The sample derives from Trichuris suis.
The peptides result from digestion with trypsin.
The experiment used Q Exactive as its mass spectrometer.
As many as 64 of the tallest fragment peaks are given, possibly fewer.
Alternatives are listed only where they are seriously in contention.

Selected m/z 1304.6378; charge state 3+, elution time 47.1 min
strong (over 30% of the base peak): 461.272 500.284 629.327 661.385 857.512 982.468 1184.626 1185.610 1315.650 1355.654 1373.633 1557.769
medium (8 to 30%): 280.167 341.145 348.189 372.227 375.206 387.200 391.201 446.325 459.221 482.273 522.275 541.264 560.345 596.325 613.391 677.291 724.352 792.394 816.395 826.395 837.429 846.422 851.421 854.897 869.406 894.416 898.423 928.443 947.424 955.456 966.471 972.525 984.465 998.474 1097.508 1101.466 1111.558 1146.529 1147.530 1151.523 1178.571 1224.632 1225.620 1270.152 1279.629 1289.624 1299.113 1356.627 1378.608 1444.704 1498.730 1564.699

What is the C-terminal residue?
That is lysine (K).

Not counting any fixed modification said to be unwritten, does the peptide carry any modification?
No, nothing to report.

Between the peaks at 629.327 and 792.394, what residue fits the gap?
The spacing comes out at 163.067. That corresponds to tyrosine (Y), residue mass 163.063.

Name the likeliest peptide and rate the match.
SGNKIEYYGVFDPHTFISWLLEMPDDPVTVINSK
Reliability: probable, 90%
Could also be: -

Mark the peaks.
- y3, 348.189
- y4, 461.272
- y5, 560.345
- y6, 661.385
- y8, 857.512
- y9, 972.525
- y11, 1184.626
- y12, 1315.650
- y13, 1444.704
- y14, 1557.769
- y22(2+), 1270.152
- b4, 387.200
- b5, 500.284
- b6, 629.327
- b7, 792.394
- b8, 955.456
- b10, 1111.558
- b12, 1373.633
- b15(2+), 854.897
- b16(2+), 928.443
- b22(2+), 1299.113
- b5-H2O, 482.273
- b12-NH3, 1356.627
- b21-H2O(2+), 1225.620
- b23-H2O(2+), 1355.654